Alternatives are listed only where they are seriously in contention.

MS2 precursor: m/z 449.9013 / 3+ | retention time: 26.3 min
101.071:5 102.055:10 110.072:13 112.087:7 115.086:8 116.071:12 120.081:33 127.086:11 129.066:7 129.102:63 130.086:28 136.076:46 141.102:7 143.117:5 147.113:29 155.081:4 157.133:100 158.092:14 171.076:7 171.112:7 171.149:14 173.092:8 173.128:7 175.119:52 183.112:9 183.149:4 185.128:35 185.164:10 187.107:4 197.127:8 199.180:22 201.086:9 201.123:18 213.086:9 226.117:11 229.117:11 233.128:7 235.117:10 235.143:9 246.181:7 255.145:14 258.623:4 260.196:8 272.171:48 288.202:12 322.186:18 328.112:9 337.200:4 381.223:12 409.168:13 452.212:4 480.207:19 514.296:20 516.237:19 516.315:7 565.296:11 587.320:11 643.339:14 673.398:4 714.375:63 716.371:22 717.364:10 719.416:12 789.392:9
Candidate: APYVEDVRDVGK (prob. 60%); something unlisted (prob. 40%)
Neutral mass: 1346.682 Da
Peak assignments: 147.11 -> y1, 673.40 -> y6, 337.20 -> y6++, 129.10 -> y1-H2O, 130.09 -> y1-NH3, 187.11 -> y2-NH3, 141.10 -> a2, 102.06 -> immonium E, 112.09 -> immonium R-NH3, 136.08 -> immonium Y

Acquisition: This sample is of Phaeodactylum tricornutum origin. Conditions of this sample: strain: Pt1 CCMP2561; material: cells; time: 7 days. Cleaved with trypsin. The fragmentation method was HCD, and the measurements were made on Q Exactive HF.